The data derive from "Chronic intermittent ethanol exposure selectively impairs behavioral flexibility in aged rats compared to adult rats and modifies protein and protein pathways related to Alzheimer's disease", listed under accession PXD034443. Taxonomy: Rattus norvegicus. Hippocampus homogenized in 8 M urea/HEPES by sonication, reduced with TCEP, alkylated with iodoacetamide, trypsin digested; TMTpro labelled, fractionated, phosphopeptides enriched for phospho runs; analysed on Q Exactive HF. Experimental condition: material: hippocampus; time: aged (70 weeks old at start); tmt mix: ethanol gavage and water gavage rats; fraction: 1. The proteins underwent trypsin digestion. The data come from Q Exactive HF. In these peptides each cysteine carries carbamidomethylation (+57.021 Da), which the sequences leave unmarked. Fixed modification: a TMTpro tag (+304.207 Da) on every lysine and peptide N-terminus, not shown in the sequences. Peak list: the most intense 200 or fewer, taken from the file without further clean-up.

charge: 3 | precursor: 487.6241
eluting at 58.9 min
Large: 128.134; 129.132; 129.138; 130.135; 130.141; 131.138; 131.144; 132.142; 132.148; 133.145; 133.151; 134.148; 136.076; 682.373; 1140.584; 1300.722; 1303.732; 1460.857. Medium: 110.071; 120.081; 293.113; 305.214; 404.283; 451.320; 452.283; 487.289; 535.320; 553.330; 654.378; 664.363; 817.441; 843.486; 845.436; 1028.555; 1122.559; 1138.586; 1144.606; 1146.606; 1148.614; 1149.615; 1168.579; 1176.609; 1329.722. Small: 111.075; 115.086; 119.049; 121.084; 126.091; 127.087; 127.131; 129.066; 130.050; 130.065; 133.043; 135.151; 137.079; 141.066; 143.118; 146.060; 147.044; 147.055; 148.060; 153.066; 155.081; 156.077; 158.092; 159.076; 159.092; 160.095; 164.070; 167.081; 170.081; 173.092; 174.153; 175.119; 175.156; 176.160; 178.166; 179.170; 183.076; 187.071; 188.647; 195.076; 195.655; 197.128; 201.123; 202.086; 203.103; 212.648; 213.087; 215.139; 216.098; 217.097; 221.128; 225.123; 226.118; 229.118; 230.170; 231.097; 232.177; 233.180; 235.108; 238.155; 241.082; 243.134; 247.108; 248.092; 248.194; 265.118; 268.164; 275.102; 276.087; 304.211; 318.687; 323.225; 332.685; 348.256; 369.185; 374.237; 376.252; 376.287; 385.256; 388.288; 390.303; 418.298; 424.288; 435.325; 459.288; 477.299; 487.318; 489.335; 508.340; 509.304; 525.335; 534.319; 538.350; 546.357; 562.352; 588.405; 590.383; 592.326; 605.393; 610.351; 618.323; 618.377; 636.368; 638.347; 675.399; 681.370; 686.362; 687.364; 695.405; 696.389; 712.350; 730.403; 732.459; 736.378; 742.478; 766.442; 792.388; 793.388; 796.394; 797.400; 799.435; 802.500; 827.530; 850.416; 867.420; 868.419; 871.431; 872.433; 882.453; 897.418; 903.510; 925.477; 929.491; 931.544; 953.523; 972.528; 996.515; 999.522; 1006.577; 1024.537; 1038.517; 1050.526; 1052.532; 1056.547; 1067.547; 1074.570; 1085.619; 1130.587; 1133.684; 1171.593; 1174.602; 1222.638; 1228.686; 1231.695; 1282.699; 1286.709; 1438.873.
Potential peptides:
* ALEIAEGK plus a sodium ion in place of a proton (+21.982 Da), site not determined | very weak
Neutral mass: 1459.850 Da
Peak labels: 451.320 [y(1)], 508.340 [y(2)], 730.403 [y(4)], 843.486 [y(5)], 972.528 [y(6)], 1085.619 [y(7)], 376.252 [b(1)], 489.335 [b(2)], 618.377 [b(3)], 802.500 [b(5)], 953.523 [b(6)], 348.256 [a(1)], 590.383 [a(3)], 1460.857 [parent], 305.214 [intact tag], 127.131 [tag reporter], 128.134 [tag reporter], 129.132 [tag reporter], 129.138 [tag reporter], 130.135 [tag reporter], 130.141 [tag reporter], 131.138 [tag reporter], 131.144 [tag reporter], 132.142 [tag reporter], 132.148 [tag reporter], 133.145 [tag reporter], 133.151 [tag reporter], 134.148 [tag reporter], 135.151 [tag reporter]